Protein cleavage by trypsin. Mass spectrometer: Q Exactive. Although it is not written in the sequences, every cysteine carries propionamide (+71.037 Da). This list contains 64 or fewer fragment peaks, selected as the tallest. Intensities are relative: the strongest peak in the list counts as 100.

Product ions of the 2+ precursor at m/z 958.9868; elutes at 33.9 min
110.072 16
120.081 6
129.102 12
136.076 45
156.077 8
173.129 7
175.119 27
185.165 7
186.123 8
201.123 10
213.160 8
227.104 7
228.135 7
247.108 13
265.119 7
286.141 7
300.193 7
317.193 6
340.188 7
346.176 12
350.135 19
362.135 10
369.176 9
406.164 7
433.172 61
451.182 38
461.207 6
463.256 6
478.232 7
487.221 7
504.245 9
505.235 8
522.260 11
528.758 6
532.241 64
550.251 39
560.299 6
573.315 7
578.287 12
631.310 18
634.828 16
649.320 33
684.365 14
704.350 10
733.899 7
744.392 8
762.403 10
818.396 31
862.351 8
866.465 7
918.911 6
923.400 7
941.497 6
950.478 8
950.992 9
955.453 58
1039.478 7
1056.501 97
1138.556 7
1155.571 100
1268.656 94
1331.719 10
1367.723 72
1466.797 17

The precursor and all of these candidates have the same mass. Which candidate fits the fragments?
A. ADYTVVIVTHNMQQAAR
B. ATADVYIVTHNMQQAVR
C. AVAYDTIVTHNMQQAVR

Answer A: ADYTVVIVTHNMQQAAR. Matched b and y ions stand at 22 for A, 1 for B and 1 for C.

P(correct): 0.99
Fragment assignments:
immonium H: 110.072
immonium Y: 136.076
int. TV-CO: 173.129
y1: 175.119
int. VI-CO: 185.165
int. TV: 201.123
int. VI: 213.160
int. YT-H2O: 247.108
int. YT: 265.119
int. TVV: 300.193
y3: 317.193
b3: 350.135
b4-H2O: 433.172
b4: 451.182
int. YTVV: 463.256
y8++: 478.232
a5: 522.260
y9++: 528.758
b5-H2O: 532.241
b5: 550.251
y5: 573.315
y10++: 578.287
b6-H2O: 631.310
y11++: 634.828
b6: 649.320
y12++: 684.365
y6: 704.350
y13++: 733.899
b7-H2O: 744.392
b7: 762.403
y7: 818.396
precursor-NH3++: 950.478
y8: 955.453
y9-NH3: 1039.478
y9: 1056.501
y10: 1155.571
y11: 1268.656
y12: 1367.723
y13: 1466.797